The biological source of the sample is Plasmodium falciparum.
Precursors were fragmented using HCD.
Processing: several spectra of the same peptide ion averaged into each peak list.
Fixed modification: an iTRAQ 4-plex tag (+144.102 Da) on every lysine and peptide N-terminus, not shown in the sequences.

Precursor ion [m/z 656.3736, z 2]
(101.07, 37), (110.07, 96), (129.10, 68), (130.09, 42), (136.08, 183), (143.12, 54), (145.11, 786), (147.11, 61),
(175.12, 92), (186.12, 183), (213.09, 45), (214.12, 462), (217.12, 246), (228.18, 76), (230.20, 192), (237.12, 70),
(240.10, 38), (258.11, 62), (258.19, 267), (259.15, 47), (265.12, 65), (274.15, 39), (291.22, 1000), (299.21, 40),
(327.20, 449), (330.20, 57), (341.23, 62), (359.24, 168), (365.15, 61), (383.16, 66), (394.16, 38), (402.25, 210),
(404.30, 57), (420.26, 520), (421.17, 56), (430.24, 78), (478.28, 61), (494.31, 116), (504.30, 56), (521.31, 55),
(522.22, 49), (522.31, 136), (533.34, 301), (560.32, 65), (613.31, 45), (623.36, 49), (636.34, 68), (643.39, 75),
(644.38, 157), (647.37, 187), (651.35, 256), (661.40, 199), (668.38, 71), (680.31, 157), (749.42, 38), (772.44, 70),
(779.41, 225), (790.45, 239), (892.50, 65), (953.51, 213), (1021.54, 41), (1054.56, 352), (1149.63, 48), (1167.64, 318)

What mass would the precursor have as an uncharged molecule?
1310.733 Da. Working: subtract the proton mass 1.00728 from the m/z, then multiply by 2.

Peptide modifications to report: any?
Nope.

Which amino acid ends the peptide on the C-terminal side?
The residue is lysine (K).

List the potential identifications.
LTYEQIEK (99%)

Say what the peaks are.
imm(Q)	101.07
imm(Y)	136.08
tag ion	145.11
a1	230.20
int TY-CO	237.12
int EQ-H2O	240.10
int EQ	258.11
b1	258.19
int TY	265.12
y1	291.22
b2-H2O	341.23
b2	359.24
int TYE	394.16
y2-H2O	402.25
y2	420.26
int YEQ	421.17
a3	494.31
b3-H2O	504.30
int TYEQ	522.22
b3	522.31
y3	533.34
a4	623.36
y4-H2O	643.39
y4-NH3	644.38
p-H2O++	647.37
b4	651.35
y4	661.40
y5-H2O	772.44
b5	779.41
y5	790.45
b6	892.50
y6	953.51
b7	1021.54
y7	1054.56